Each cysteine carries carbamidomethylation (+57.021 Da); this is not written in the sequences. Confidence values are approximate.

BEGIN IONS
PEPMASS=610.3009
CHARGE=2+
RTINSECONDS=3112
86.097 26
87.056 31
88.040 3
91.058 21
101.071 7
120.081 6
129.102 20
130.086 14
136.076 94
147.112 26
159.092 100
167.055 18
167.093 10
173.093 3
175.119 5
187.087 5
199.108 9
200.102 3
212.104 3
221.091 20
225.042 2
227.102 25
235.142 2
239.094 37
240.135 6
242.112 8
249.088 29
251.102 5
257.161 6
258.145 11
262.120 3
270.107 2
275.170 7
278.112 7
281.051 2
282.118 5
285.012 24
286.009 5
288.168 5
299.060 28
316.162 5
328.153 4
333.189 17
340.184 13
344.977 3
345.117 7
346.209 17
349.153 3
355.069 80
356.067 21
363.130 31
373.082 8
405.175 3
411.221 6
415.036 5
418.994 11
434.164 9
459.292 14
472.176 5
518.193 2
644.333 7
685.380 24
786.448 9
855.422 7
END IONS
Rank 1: [+27.9949]-GYNATPELAQK
ID confidence: 85%
Close rivals: something else, 15%
Elemental formula: C53H82N14O19 | Matched intensity: 44% | Backbone bonds with an ion: 8 of 10 | Precursor neutral mass: 1218.587 Da
Assigned peaks: 147.112: y1+; 275.170: y2+; 346.209: y3+; 459.292: y4+; 685.380: y6+; 786.448: y7+; 249.088: b2+; 363.130: b3+; 434.164: b4+; 129.102: y1-H2O+; 130.086: y1-NH3+; 257.161: y2-H2O+; 258.145: y2-NH3+; 345.117: b3-H2O+; 518.193: b5-NH3+; 221.091: a2+; 340.184: internal-PEL; 411.221: internal-PELA; 86.097: imm L/I; 87.056: imm N; 101.071: imm Q; 136.076: imm Y

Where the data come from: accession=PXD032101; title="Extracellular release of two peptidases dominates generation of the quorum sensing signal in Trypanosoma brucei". Source species: Trypanosoma brucei. The digest was prepared with trypsin. Acquisition instrument: Q Exactive.